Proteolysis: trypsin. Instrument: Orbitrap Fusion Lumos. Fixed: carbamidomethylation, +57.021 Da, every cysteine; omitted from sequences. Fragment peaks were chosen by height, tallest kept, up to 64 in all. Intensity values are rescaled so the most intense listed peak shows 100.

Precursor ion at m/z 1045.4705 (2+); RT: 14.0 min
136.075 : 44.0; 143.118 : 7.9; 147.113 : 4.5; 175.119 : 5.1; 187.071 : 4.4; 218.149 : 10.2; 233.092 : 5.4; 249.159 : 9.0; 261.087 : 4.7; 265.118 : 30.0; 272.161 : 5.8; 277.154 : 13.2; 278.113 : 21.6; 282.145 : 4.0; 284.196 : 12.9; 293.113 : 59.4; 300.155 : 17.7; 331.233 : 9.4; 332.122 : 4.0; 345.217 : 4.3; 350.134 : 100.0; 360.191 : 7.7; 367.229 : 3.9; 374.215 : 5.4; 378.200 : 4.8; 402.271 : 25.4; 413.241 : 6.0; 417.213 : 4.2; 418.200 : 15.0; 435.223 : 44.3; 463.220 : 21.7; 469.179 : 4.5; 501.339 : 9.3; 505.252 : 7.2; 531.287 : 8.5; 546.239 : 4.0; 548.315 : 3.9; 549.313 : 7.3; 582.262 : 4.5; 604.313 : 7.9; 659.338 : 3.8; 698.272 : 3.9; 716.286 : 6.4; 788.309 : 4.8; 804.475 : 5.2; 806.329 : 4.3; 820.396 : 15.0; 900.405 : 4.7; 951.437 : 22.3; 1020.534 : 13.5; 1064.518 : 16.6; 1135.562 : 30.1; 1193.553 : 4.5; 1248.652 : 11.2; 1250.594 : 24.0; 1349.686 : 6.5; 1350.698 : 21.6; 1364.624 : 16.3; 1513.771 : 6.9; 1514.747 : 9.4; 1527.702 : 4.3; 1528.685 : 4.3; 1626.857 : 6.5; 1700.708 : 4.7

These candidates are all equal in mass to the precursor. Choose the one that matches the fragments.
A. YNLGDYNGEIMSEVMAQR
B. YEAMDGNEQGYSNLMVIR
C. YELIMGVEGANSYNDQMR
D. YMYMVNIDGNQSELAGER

A = YNLGDYNGEIMSEVMAQR. Ion types: b and y; matched: 12 for A, 2 for B, 2 for C and 1 for D.

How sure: firm, 99%
Explained peaks: immonium Y (136.08) | y1 (175.12) | b2-17 (261.09) | b2 (278.11) | internal-GEI-18 (282.15) | internal-GEI (300.16) | y3 (374.22) | y4 (505.25) | y5 (604.31) | y7 (820.40) | y8 (951.44) | y9 (1064.52) | y10 (1193.55) | y11 (1250.59) | y12 (1364.62) | y13 (1527.70)